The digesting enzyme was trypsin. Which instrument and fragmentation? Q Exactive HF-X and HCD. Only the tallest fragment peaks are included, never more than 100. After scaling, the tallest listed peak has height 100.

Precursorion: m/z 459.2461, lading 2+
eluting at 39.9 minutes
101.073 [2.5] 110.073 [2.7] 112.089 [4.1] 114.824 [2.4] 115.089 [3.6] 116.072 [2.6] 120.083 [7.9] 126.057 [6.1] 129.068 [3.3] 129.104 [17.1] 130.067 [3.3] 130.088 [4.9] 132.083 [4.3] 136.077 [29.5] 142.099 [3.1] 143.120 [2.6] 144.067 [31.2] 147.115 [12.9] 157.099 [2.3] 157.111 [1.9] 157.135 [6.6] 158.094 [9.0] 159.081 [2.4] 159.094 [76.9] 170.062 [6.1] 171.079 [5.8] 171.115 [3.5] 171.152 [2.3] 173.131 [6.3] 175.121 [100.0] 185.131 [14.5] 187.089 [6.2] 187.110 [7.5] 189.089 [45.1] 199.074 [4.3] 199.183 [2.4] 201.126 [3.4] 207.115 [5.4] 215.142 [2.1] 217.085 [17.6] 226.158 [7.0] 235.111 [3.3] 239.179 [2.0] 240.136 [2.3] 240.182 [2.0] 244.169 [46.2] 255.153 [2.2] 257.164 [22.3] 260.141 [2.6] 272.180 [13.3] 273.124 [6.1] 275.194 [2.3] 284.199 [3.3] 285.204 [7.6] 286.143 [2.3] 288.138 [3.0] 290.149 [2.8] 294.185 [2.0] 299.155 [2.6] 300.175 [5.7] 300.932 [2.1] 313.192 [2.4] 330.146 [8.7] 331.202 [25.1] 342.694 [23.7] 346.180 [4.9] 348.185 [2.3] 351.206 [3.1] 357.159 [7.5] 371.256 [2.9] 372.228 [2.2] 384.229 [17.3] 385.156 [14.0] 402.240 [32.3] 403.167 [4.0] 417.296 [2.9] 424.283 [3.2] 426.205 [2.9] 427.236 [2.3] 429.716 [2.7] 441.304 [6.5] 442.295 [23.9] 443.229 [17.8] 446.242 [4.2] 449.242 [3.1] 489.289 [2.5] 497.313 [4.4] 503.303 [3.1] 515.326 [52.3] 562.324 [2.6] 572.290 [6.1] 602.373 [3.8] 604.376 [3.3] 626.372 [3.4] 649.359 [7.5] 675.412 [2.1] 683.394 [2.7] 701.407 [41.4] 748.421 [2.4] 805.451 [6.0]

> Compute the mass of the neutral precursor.
Evaluating 2 × (m/z − 1.00728) gives 916.478 Da.

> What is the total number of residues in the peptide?
A total of 8 residues.

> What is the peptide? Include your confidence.
DTWIASPK (confidence 99%)

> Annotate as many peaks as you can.
y1-H2O (129.104), y1-NH3 (130.088), y1 (147.115), internal IA-CO (157.135), imm W (159.094), internal IA (185.131), a2 (189.089), b2-H2O (199.074), b2 (217.085), y2-H2O (226.158), y2 (244.169), internal TW-CO (260.141), internal WI-CO (272.180), internal TW (288.138), internal WI (300.175), y3-H2O (313.192), y3 (331.202), y6-NH3^2+ (342.694), y6^2+ (351.206), y4-H2O (384.229), b3-H2O (385.156), y4 (402.240), b3 (403.167), y5-H2O (497.313), y5 (515.326), y6-H2O (683.394), y6 (701.407)
Looks chimeric with: LGVSLSGTGK/2 at m/z 459.77, with b2 (171.115), y5 (449.242), y6 (562.324), y7 (649.359), y9 (805.451)